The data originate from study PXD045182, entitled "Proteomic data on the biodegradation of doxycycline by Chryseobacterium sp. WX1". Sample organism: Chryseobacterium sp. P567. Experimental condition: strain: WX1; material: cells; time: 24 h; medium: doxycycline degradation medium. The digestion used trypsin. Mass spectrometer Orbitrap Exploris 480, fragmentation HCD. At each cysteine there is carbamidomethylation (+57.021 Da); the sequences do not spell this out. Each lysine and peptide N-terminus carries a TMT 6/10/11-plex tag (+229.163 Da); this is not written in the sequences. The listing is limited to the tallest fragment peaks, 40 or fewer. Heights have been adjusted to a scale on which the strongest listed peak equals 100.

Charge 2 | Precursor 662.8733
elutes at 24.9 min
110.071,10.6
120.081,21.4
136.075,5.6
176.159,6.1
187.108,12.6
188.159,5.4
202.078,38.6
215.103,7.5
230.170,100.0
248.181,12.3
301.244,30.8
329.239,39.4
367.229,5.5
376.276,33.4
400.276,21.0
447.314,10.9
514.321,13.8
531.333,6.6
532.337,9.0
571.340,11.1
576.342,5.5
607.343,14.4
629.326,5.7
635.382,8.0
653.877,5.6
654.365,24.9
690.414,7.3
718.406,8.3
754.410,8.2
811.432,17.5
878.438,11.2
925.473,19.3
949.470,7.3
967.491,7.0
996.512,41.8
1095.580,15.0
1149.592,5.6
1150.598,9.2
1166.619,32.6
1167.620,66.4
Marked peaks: 376.276 = y1 +K | 447.314 = y2 +A | 607.343 = y3 +C | 754.410 = y4 +F | 811.432 = y5 +G | 925.473 = y6 +N | 996.512 = y7 +A | 329.239 = b1 +V | 400.276 = b2 +A | 514.321 = b3 +N | 571.340 = b4 +G | 718.406 = b5 +F | 878.438 = b6 +C | 949.470 = b7 +A | 301.244 = a1 | 690.414 = a5 | 653.877 = parent-H2O(2+) | 654.365 = parent-NH3(2+) | 120.081 = imm(F) | 230.170 = whole tag
Possible identities:
* VANGFCAK (99%)
Calculated mass: 1323.7375 Da
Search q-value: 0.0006
From protein: T9SS type B sorting domain-containing protein (EU348_08515, A0A411DLG8)
Protein positions: 455-462
Precursor neutral mass: 1323.732 Da
Stretches of unproven order: none